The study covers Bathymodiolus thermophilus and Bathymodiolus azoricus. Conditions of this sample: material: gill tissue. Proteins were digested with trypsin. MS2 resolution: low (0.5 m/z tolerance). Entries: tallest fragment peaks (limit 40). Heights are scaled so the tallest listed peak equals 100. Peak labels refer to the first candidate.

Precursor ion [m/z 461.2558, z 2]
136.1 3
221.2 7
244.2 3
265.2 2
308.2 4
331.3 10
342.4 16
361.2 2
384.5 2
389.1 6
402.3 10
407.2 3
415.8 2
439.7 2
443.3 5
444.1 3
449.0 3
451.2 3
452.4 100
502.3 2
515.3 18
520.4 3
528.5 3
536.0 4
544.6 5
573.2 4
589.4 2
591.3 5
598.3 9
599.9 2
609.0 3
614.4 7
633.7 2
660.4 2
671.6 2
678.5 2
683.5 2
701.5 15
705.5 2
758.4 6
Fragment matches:
244.2,y2 +PK
331.3,y3 +S
402.3,y4 +A
515.3,y5 +I
614.4,y6 +V
701.5,y7 +S
221.2,b2 +YG
308.2,b3 +S
407.2,b4 +V
520.4,b5 +I
591.3,b6 +A
683.5,y7-H2O
342.4,y7-H2O²⁺
502.3,b5-H2O
660.4,b7-H2O
452.4,precursor-H2O²⁺
Putative peptide: YGSVIASPK [0.99]
Chemical formula: C42H68N10O13; Calculated mass: 920.4967 Da; Matched intensity: 73%; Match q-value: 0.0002; Observed mass: 920.497 Da